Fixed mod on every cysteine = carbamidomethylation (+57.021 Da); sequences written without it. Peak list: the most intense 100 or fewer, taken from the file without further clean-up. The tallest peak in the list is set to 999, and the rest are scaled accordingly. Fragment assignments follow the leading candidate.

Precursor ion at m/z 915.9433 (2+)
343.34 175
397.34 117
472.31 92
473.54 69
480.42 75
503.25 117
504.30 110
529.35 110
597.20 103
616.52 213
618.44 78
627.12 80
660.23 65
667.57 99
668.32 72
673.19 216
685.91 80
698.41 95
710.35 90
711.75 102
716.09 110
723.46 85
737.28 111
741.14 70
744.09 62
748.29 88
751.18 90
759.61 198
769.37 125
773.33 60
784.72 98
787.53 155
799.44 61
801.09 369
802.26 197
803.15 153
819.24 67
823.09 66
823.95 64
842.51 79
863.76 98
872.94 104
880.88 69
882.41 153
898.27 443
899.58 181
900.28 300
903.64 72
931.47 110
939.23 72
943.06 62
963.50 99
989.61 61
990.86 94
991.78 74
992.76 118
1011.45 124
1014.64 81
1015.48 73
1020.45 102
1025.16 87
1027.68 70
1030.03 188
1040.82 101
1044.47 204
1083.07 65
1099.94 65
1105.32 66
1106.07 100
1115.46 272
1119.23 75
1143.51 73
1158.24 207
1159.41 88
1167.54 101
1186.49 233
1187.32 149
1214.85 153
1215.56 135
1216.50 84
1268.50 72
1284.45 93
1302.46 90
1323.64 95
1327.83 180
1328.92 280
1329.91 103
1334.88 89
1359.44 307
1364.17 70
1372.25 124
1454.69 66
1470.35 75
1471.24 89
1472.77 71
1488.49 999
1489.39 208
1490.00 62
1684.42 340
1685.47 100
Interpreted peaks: 673.19 y7, 802.26 y8, 1044.47 y10, 1115.46 y11, 1186.49 y12, 801.09 y15^2, 716.09 b6, 900.28 b8, 1215.56 b11, 1302.46 b12, 1359.44 b13, 1488.49 b14, 627.12 b5-H2O, 882.41 b8-H2O, 1011.45 b9-H2O, 1284.45 b12-H2O, 1187.32 y12 iso1, 1216.50 b11 iso1, 1489.39 b14 iso1
Sequence: TEDLWAALEEGSGEPVK, confident
PTMs: none
Monoisotopic mass: 1829.8683 Da
Error: +2.0 ppm
Backbone bonds with an ion: 11 of 16
Protein match: Aminopeptidase M1-A (Os02g0218200, Q6Z6L4)
Position in protein: 436-452
Taxon: Oryza sativa
Residues the ladder does not order: T1-E2, D3-W5, P15-K17

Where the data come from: The sample under study is from Oryza sativa. Sample conditions: material: undifferentiated cultured cells; extract: tryptic digest. Enzyme: trypsin. The data come from LTQ Orbitrap. Fragment m/z values are accurate only to about 0.5.